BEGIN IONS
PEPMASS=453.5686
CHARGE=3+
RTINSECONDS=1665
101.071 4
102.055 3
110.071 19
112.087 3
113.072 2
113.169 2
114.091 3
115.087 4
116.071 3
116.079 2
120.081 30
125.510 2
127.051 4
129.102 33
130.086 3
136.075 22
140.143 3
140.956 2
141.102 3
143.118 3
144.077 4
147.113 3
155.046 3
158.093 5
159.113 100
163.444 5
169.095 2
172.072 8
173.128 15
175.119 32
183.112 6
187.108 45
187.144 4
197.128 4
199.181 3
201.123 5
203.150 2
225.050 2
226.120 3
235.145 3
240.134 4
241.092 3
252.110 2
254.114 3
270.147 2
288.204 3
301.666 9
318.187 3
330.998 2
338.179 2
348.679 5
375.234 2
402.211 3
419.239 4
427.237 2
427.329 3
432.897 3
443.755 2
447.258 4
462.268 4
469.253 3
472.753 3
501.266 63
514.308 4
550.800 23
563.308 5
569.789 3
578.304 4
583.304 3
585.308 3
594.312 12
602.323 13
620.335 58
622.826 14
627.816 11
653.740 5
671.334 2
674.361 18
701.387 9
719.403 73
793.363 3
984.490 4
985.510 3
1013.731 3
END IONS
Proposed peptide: NGSVGNRPSAPFR - almost certain
Chemical formula: C57H91N21O18
Error: -0.8 ppm
Matched intensity: 29%
Backbone bonds with an ion: 8 of 12
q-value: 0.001
Protein: G protein-coupled receptor class C group 5 member B (GPRC5B, A0A8D1MV48)
Protein's organism: Sus scrofa
Measured neutral mass: 1357.684 Da
Identified fragments:
112.09	imm(R-NH3)
120.08	imm(F)
144.08	a2
155.05	b2-NH3
158.09	y1-NH3
172.07	b2
175.12	y1
241.09	b3-H2O
402.21	y3-NH3
419.24	y3
427.24	internal-VGNR
472.75	y8²⁺
501.27	y9²⁺
550.80	y10²⁺
585.31	y11-H2O²⁺
594.31	y11²⁺
622.83	y12²⁺
674.36	y6
984.49	y9-NH3

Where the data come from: Sampled organism(s): Sus scrofa domesticus. The sample: strain: primary endometrial cells; material: extracellular vesicles from cell culture medium; medium: DMEM without fetal bovine serum. The digestion used trypsin. These spectra were measured on Q Exactive.